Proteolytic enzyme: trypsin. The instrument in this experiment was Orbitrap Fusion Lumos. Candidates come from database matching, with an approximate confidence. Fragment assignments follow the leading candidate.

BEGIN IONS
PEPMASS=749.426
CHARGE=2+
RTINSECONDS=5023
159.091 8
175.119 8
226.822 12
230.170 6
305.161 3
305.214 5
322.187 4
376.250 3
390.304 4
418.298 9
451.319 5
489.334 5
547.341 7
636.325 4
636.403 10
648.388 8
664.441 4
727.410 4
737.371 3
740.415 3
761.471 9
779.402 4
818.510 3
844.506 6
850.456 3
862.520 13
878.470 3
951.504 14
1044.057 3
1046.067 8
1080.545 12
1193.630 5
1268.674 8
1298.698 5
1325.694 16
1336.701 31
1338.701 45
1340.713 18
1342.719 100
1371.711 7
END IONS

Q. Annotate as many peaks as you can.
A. 175.119 (y(1) +R); 322.187 (y(2) +F); 636.325 (y(4) +WQ); 737.371 (y(5) +T); 850.456 (y(6) +L); 951.504 (y(7) +T); 1080.545 (y(8) +E); 418.298 (b(1) +[TMTpro]-L); 547.341 (b(2) +E); 648.388 (b(3) +T); 761.471 (b(4) +L); 862.520 (b(5) +T); 305.161 (y(2)-17); 844.506 (b(5)-18); 390.304 (a(1)); 740.415 (parent-18^2); 159.091 (imm. W); 305.214 (cleaved tag)

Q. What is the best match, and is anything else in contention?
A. [TMTpro]-LETLTWQFR 0.99

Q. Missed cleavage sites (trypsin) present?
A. None were missed.